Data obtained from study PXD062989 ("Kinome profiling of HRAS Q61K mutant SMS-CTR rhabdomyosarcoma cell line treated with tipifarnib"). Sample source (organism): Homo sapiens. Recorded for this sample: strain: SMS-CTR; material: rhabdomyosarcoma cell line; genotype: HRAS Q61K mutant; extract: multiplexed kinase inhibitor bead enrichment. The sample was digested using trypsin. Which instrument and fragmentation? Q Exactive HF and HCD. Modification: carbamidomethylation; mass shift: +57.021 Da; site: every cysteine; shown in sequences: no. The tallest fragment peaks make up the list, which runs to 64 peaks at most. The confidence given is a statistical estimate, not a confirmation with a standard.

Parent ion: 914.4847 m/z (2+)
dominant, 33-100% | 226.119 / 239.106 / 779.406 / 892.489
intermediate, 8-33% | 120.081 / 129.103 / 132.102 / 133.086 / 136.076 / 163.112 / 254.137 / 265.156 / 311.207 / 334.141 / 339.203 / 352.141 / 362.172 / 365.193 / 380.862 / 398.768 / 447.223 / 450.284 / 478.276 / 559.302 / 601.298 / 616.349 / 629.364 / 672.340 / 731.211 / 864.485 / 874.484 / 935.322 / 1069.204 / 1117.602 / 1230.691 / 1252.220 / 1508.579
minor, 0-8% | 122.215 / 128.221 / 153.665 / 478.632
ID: LGGHITAEIPQIFDAVF
Match confidence: 90%
Modifications: none | Elemental formula: C86H130N20O24 | Calculated monoisotopic mass: 1826.9567 Da | Precursor error: -1.0 ppm | Share of listed intensity explained: 61% | Backbone bonds with an ion: 7 of 16 | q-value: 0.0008 | Species: Homo sapiens | Measured neutral mass: 1826.955 Da | Cleavage: one end was not made by the enzyme | Order not fixed by the main ion series: L1-H4, T6-E8, P10-Q11, F13-A15, V16-F17
Peaks accounted for:
120.081: Imm-F
226.119: internal PQ
265.156: y2
334.141: internal FDA
339.203: internal IPQ
365.193: b4
447.223: internal IFDA
450.284: a5
478.276: b5
559.302: b11^2
601.298: internal PQIFD
672.340: internal PQIFDA
779.406: b8
874.484: b9-H2O
892.489: b9
1117.602: b11
1230.691: b12